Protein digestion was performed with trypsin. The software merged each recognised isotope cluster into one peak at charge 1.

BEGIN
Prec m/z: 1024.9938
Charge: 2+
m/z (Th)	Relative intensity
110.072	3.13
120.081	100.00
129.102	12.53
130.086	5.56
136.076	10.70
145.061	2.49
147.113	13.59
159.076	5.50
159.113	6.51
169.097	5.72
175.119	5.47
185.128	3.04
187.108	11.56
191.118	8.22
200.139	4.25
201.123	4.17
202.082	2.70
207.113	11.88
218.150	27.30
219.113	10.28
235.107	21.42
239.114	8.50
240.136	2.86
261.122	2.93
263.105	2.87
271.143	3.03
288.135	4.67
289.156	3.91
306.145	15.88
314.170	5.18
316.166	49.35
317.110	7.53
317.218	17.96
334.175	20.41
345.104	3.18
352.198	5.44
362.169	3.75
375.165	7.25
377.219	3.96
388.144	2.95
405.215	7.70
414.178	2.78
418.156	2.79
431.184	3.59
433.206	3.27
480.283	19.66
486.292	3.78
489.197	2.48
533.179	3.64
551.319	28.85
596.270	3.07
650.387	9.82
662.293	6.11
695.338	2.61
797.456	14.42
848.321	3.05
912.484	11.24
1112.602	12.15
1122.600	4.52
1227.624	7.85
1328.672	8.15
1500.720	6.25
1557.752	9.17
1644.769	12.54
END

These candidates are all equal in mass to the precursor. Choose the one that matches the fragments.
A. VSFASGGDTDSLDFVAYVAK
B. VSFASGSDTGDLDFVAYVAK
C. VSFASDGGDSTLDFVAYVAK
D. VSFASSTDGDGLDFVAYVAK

It's A: VSFASGGDTDSLDFVAYVAK. A count of matched b and y ions gives 17 for A, 14 for B, 14 for C and 13 for D.

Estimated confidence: very high
Assignments: 147.113 (y1) | 218.150 (y2) | 317.218 (y3) | 480.283 (y4) | 551.319 (y5) | 650.387 (y6) | 797.456 (y7) | 912.484 (y8) | 1112.602 (y10) | 1227.624 (y11) | 1328.672 (y12) | 1500.720 (y14) | 1557.752 (y15) | 1644.769 (y16) | 187.108 (b2) | 334.175 (b3) | 405.215 (b4) | 129.102 (y1-H2O) | 130.086 (y1-NH3) | 200.139 (y2-H2O) | 201.123 (y2-NH3) | 169.097 (b2-H2O) | 316.166 (b3-H2O) | 159.113 (a2) | 377.219 (a4) | 145.061 (int. SG) | 159.076 (int. AS) | 191.118 (int. FA-CO) | 202.082 (int. SGG) | 207.113 (int. SF-CO) | 219.113 (int. FA) | 235.107 (int. SF) | 263.105 (int. DF) | 288.135 (int. SFA-H2O) | 306.145 (int. SFA) | 317.110 (int. SGGD) | 362.169 (int. DFV) | 433.206 (int. DFVA) | 120.081 (Imm-F) | 136.076 (Imm-Y)